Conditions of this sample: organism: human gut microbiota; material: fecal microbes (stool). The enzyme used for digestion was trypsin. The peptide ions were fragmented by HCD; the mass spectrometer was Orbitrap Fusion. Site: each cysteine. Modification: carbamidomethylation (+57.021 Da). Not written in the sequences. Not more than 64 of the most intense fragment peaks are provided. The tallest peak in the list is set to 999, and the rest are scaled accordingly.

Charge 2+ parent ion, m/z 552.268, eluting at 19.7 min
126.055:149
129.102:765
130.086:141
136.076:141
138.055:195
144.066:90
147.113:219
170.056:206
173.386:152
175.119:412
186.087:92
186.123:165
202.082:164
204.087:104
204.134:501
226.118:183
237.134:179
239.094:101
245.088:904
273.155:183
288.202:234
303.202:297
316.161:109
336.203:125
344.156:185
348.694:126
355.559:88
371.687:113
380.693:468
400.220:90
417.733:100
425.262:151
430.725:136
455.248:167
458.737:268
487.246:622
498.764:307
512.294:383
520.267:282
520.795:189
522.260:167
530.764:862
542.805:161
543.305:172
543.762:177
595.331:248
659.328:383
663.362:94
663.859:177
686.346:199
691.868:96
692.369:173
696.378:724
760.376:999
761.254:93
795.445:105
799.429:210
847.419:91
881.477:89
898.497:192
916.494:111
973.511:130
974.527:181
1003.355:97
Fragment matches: 175.119 -> y1 +R, 288.202 -> y2 +L, 425.262 -> y3 +H, 512.294 -> y4 +S, 659.328 -> y5 +M(+15.99), 760.376 -> y6 +T, 380.693 -> y6^2, 458.737 -> y8^2 +GV, 487.246 -> y9^2 +G, 245.088 -> b3 +(+43.01)-SGG, 344.156 -> b4 +V, 595.331 -> y5-CH4SO, 696.378 -> y6-CH4SO, 348.694 -> y6-CH4SO^2, 371.687 -> y6-H2O^2, 795.445 -> y7-CH4SO, 455.248 -> y9-CH4SO^2, 170.056 -> b2-H2O, 316.161 -> a4, 520.267 -> prec-CH4SO^2
Best match: (+43.01)-SGGVTM(+15.99)SHLR (90%)
Mods: carbamylation on the N-terminus and oxidation on M6; Monoisotopic mass: 1102.5189 Da; Share of listed intensity explained: 46%; Backbone bonds with an ion: 9 of 9; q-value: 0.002; Observed mass: 1102.521 Da; Stretches of unproven order: none